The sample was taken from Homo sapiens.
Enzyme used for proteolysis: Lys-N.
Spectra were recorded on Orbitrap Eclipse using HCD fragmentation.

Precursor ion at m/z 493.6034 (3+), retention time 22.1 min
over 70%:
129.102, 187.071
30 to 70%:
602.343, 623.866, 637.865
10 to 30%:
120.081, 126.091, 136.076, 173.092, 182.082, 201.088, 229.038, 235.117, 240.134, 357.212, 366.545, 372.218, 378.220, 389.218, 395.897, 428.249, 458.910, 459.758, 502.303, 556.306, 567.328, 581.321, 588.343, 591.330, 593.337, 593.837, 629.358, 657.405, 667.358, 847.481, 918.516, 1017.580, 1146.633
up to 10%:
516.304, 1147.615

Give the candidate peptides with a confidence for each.
KEVAGAKPHITAAEG 99%

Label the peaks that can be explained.
187.071,y2-H2O
637.865,b13++
602.343,b12++
918.516,b9
240.134,b2-H2O
459.758,b9++
593.837,b12-NH3++
357.212,b3
201.088,int(AE)
556.306,b6
593.337,b12-H2O++
428.249,b4
629.358,b13-NH3++
235.117,int(PH)
173.092,int(TA)
516.304,b10++